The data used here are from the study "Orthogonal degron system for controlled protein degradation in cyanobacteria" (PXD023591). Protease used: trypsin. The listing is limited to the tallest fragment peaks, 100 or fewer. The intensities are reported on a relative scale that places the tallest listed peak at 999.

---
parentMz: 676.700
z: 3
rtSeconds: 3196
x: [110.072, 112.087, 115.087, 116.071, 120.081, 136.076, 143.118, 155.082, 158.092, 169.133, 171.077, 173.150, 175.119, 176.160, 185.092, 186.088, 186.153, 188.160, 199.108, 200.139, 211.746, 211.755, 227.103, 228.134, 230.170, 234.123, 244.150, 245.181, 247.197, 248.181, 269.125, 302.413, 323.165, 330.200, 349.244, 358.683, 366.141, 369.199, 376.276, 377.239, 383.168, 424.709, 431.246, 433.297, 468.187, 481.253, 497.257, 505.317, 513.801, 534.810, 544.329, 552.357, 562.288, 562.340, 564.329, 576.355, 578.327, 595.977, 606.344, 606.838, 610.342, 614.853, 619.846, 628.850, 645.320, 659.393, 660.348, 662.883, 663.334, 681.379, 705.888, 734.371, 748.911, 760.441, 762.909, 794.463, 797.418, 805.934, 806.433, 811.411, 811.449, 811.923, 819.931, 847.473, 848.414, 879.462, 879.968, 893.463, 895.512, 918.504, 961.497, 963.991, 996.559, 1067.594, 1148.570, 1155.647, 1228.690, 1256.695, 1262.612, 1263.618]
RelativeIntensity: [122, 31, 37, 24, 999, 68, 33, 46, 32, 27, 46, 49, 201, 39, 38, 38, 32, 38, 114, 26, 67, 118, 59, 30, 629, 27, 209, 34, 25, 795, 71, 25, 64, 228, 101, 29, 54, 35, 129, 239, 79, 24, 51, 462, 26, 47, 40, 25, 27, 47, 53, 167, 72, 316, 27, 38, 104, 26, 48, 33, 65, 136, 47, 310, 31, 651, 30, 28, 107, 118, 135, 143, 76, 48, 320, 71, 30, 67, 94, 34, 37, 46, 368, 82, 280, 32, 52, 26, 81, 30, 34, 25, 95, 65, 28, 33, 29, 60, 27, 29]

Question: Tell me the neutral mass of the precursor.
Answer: From (m/z − 1.00728) × 3 we get 2027.078 Da.

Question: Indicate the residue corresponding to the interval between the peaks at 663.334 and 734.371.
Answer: That is a gap of 71.037, so it matches alanine (A) (residue mass 71.037).

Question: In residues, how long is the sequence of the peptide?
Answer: Residues: 17.

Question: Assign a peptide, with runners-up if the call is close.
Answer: [TMT6plex]-SNMTANLATTLALQGHR (confidence 0.99)

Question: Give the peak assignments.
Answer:
110.072 H immonium
112.087 R-NH3 immonium
158.092 y1-NH3
175.119 y1
230.170 intact tag
369.199 y3
431.246 b2
497.257 y4
562.288 b3
610.342 y5
645.320 b4-H2O
663.334 b4
681.379 y6
734.371 b5
794.463 y7
848.414 b6
895.512 y8
961.497 b7
996.559 y9
1067.594 y10

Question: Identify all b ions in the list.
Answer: b2, b3, b4, b5, b6 and b7.